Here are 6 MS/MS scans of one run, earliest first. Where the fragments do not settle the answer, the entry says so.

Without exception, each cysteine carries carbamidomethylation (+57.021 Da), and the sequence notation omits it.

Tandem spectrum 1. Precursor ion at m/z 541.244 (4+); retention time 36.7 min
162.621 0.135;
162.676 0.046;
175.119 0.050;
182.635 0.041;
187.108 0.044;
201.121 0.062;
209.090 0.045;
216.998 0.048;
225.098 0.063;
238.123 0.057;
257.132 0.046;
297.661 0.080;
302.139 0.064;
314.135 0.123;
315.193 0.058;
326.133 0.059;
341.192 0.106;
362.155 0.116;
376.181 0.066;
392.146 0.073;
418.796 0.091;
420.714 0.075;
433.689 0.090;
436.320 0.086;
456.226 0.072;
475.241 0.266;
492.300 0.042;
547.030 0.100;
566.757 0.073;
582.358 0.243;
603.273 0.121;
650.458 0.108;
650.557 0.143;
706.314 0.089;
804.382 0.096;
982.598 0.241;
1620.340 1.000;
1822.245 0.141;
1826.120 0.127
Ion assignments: y2-NH3 187.108, b2 225.098, b4²⁺ 238.123, y3 341.192, b3 362.155, b6²⁺ 376.181, internal FED 392.146, b7²⁺ 433.689, y4 456.226, b4 475.241, y10-NH3²⁺ 566.757, y12²⁺ 706.314
Putative peptide: HSHLFEDFEESGYKDHGK
Reliability: 0.90
Mods: none
Molecular formula: C96H132N26O32
Cleavages seen: 7 of 17

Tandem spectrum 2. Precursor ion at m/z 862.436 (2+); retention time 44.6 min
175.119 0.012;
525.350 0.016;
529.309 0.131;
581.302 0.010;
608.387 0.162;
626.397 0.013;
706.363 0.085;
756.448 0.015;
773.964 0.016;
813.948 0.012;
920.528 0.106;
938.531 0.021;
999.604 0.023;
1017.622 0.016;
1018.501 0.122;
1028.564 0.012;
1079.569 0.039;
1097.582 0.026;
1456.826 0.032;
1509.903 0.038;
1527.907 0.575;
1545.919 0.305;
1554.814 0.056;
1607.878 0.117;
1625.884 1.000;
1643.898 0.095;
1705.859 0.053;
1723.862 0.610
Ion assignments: y1 175.119, b5 525.350, y5 529.309, b6-H3PO4 608.387, b6 706.363, y9-H3PO4 920.528, y9 1018.501, b9 1028.564, b10-H3PO4 1097.582, precursor 1723.862
Putative peptide: VAVVRT[+79.9663]PPKS[+79.9663]PGSLR
Reliability: 0.85
Mods: phosphorylation on T6 and phosphorylation on S10
Molecular formula: C69H124N22O25P2
Cleavages seen: 5 of 14

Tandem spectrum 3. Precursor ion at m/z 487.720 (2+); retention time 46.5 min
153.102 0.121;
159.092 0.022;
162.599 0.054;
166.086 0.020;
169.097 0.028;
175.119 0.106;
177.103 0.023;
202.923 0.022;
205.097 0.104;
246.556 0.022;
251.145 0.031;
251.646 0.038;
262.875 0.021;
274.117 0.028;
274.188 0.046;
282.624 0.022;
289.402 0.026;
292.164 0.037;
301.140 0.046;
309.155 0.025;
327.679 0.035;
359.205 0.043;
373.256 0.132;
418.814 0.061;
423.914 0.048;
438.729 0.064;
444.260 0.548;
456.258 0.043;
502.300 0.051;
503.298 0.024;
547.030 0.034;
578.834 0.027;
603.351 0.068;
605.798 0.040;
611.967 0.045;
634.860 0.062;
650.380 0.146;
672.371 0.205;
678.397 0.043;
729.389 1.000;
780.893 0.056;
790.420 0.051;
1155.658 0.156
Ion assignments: y1 175.119, a2 177.103, b2 205.097, b3-H3PO4 274.117, y2 274.188, y3 373.256, precursor-H3PO4²⁺ 438.729, y4 502.300, y5 603.351, y6-H3PO4 672.371, y7-H3PO4 729.389
Putative peptide: FGS[+79.9663]TEVVR
Reliability: 0.98
Mods: phosphorylation on S3
Molecular formula: C39H64N11O16P
Cleavages seen: 6 of 7

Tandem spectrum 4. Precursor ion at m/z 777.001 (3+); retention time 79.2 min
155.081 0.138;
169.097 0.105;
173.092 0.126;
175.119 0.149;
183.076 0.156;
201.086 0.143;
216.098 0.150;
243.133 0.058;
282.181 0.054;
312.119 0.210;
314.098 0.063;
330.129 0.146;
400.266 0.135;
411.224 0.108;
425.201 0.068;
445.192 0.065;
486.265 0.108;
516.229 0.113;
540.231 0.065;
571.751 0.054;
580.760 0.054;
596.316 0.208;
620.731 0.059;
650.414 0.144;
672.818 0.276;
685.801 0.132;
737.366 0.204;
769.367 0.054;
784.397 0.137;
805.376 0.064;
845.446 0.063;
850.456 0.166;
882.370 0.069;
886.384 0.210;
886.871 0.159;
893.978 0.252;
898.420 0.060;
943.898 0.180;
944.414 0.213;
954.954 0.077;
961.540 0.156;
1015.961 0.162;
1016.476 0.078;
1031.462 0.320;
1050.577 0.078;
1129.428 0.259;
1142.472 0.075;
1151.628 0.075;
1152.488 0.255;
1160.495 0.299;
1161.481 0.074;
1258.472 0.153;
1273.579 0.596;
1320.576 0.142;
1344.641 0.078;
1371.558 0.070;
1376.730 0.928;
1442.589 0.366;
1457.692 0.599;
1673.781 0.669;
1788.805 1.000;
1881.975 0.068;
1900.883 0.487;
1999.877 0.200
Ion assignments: a2 173.092, y1 175.119, b2-H2O 183.076, b2 201.086, internal EL 243.133, b3-H2O 312.119, b3 330.129, y3 400.266, b4-H2O 425.201, internal ELDS 445.192, y9-H3PO4²⁺ 516.229, b5-H2O 540.231, y10-H2O²⁺ 620.731, y12-H3PO4²⁺ 672.818, y7-H3PO4 784.397, y7 882.370, y15²⁺ 886.384, y16²⁺ 943.898, y8-H3PO4 944.414, y18-H3PO4²⁺ 1015.961, y9-H3PO4 1031.462, y9 1129.428, y10-H3PO4 1160.495, y10 1258.472, y11-H3PO4 1273.579, y11 1371.558, y12 1442.589, y13-H3PO4 1457.692, y15-H3PO4 1673.781, y16-H3PO4 1788.805, y17 1999.877
Putative peptide: EAELDSELALESCGEES[+79.9663]PKR
Reliability: 0.99
Mods: phosphorylation on S17
Molecular formula: C91H150N25O42PS
Cleavages seen: 11 of 19

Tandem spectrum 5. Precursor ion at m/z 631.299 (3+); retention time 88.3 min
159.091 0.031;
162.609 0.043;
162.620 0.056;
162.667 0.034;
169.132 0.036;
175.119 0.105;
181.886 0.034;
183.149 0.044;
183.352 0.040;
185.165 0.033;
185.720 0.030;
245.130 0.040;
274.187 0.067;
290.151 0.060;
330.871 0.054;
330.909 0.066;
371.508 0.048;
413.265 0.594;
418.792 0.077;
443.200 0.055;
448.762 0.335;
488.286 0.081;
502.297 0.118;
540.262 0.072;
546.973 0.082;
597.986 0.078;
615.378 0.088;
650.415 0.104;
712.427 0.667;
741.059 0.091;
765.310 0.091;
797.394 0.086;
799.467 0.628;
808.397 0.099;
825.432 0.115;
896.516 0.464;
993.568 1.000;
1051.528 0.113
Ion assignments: y1 175.119, y8²⁺ 448.762, y9-H2O²⁺ 488.286, y5 615.378, y7 799.467, y8 896.516, y9 993.568
Putative peptide: ASS[+79.9663]PGSSSSAPPPSVLLDR
Reliability: 0.30
Runners-up: ASSPGSSSS[+79.9663]APPPSVLLDR (0.15); AS[+79.9663]SPGSSSSAPPPSVLLDR (0.10); ASSPGSS[+79.9663]SSAPPPSVLLDR (0.10)
The peaks do not settle the modification site.

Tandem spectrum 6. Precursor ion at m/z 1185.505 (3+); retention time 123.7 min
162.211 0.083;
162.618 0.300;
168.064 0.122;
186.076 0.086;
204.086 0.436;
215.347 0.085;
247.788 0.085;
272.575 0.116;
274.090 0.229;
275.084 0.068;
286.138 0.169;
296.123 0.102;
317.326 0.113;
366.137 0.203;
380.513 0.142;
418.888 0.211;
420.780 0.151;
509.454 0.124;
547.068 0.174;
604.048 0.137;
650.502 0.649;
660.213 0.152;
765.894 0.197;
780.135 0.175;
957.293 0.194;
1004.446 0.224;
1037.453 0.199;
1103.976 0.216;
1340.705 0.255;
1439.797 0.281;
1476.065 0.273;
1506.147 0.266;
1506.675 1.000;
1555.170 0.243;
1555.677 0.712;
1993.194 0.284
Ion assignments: b3 286.138, y8-H2O 1004.446, y19²⁺ 1103.976, y25²⁺ 1506.675, y26²⁺ 1555.170, y26²⁺+i 1555.677
Putative peptide: ADVCPWDFEEVLSNPKDTPGDCS[+79.9663]PDQSRPR
Reliability: 0.30
Runners-up: ADVCPWDFEEVLSNPKDT[+79.9663]PGDCSPDQSRPR (0.10); ADVCPWDFEEVLSNPKDTPGDCSPDQS[+79.9663]RPR (0.10); ADVCPWDFEEVLS[+79.9663]NPKDTPGDCSPDQSRPR (0.05)
The peaks do not settle the modification site.

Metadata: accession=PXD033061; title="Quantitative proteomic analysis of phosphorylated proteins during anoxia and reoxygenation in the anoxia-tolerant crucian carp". Sample source (organism): Carassius carassius. Sample details: material: brain; extract: phosphopeptides (TiO2 enrichment). The protein sample was treated with trypsin for digestion. Run on Q Exactive.